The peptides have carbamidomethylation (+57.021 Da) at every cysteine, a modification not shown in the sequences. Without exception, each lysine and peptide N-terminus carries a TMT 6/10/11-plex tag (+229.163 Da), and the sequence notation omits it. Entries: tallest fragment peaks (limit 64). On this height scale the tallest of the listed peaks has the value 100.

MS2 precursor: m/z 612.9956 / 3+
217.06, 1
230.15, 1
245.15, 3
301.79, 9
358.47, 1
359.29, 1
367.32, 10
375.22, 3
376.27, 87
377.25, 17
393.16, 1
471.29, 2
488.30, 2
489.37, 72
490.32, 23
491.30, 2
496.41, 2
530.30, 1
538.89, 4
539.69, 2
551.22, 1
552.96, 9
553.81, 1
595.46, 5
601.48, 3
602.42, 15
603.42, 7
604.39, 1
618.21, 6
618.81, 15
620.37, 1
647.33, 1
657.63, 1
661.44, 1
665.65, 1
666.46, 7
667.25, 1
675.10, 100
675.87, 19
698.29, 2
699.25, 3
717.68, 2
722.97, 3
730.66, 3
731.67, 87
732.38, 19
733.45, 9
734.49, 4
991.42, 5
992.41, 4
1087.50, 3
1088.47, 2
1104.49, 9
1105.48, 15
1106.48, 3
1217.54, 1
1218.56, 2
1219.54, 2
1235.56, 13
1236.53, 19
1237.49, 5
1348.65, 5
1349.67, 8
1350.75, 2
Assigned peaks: 245.15 is y2^2+; 367.32 is y4^2+ or b4^2+; 376.27 is y1; 488.30 is y6^2+; 489.37 is y2; 490.32 is y2 13C; 491.30 is b2; 496.41 is b6^2+; 552.96 is y7^2+ or b7^2+; 675.10 is b9^2+; 731.67 is b10^2+; 991.42 is b6; 1104.49 is b7 or y7; 1219.54 is b8; 1348.65 is b9
Candidates: {"M[Oxidation]NLEEELDELK": 0.95}
PTMs: oxidation on M1 | Chemical formula: C73[13C]8H135N15[15N]2O28S | Monoisotopic mass: 1835.9592 Da | Observed mass: 1835.965 Da | Order not shown by the fragments: M1-N2, L3-E5, L7-D8

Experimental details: The specimen is from Homo sapiens. Conditions of this sample: strain: SH-SY5Y; material: cell lysate; extract: streptavidin enrichment of probe-labelled proteins. Digestion protease: trypsin. Acquired on Orbitrap Fusion Lumos with CID. MS2 resolution: low (0.5 m/z tolerance).